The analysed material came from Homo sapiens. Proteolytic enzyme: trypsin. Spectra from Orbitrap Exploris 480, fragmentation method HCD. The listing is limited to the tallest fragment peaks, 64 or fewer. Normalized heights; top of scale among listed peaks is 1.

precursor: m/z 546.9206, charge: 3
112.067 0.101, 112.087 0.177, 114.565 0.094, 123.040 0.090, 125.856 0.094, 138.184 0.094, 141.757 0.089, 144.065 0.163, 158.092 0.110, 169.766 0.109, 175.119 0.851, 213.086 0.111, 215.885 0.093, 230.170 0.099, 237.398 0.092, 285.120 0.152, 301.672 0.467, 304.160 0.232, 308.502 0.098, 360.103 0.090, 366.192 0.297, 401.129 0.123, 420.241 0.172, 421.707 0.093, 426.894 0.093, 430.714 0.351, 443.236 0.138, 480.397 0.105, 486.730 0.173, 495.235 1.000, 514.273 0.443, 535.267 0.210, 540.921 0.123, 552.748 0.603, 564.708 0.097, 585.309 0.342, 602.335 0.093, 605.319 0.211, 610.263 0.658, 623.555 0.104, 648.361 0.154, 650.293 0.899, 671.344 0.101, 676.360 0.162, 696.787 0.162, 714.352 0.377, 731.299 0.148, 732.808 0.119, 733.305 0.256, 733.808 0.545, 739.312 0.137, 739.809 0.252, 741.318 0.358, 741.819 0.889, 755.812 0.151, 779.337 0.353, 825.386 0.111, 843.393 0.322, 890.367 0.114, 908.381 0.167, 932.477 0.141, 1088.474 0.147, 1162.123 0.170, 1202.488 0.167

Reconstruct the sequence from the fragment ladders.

Precursor m/z 546.9206, charge 3+, neutral mass 1637.740 Da.

Start at 19.018 (water plus a proton) and follow the y series from the C-terminus:
y1 175.119: +156.101 = R
y2 304.160: +129.041 = E
y(n) 602.335: +298.175 = an unresolved gap
Whole peptide (MH+) minus the last y ion: 1036.41 = an unresolved gap

For the b series, read from the N-terminus and start from a proton (1.007):
b1 420.241: +419.234 = D with the terminal +304.21
b2 535.267: +115.026 = D
b3 650.293: +115.026 = D
b4 779.337: +129.044 = E
b5 908.381: +129.044 = E

b 908.381 plus y 602.335 differs from the neutral mass plus two protons by 129.04 = E

These singly charged ions give only part of the sequence: (+304.21)-DDDEEE<298.175>ER.

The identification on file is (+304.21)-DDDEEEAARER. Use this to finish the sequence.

The gap of 298.175 is AAR, calculated 298.175.
Whole peptide: calculated 1637.745 Da, measured 1637.740.

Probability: 99%
Assigned peaks: imm(R-17) at 112.087, y1-17 at 158.092, y1 at 175.119, y5(2+) at 301.672, y2 at 304.160, int DDE at 360.103, y6(2+) at 366.192, b1 at 420.241, y7-18(2+) at 421.707, y7(2+) at 430.714, y3-17 at 443.236, y8(2+) at 495.235, y4-17 at 514.273, b2 at 535.267, precursor-18(3+) at 540.921, y9(2+) at 552.748, y5-17 at 585.309, y5 at 602.335, y10(2+) at 610.263, b3 at 650.293, y6-17 at 714.352, b4 at 779.337, y7-17 at 843.393, b5-18 at 890.367, b5 at 908.381, y10-17 at 1202.488